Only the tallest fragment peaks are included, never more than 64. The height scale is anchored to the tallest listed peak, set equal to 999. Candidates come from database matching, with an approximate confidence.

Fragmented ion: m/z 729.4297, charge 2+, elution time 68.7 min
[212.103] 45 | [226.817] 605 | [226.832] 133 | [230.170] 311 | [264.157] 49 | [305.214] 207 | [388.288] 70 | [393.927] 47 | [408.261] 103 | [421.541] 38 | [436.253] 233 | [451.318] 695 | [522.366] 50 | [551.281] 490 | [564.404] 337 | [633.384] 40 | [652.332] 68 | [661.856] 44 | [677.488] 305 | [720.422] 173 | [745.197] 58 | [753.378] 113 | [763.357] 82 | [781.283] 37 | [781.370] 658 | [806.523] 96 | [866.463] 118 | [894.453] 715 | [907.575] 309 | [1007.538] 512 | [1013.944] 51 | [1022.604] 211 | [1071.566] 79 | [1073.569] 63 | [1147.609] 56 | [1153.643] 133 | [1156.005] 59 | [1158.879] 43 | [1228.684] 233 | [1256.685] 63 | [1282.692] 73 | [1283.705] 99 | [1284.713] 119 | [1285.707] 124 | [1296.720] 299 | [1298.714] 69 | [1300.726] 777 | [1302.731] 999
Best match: [TMTpro]-MDTELLK[TMTpro]
Conf.: confident, 99%
Elemental formula: C52[13C]14H114N10[15N]4O19S | Theoretical neutral mass: 1456.8456 Da | Intensity explained: 53% | Measured neutral mass: 1456.845 Da | Order taken from the database: none
Interpreted peaks:
ion	m/z
b5	894.453
y1	451.318
b4	781.370
b6	1007.538
b2	551.281
y2	564.404
y5	907.575
y3	677.488
b1	436.253
y6	1022.604
whole tag	305.214
precursor-18^2	720.422
a5	866.463
a4	753.378
a1	408.261
y4	806.523
b4-18	763.357
b3	652.332

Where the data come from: Cleaved with trypsin. These spectra were measured on Orbitrap Fusion Lumos.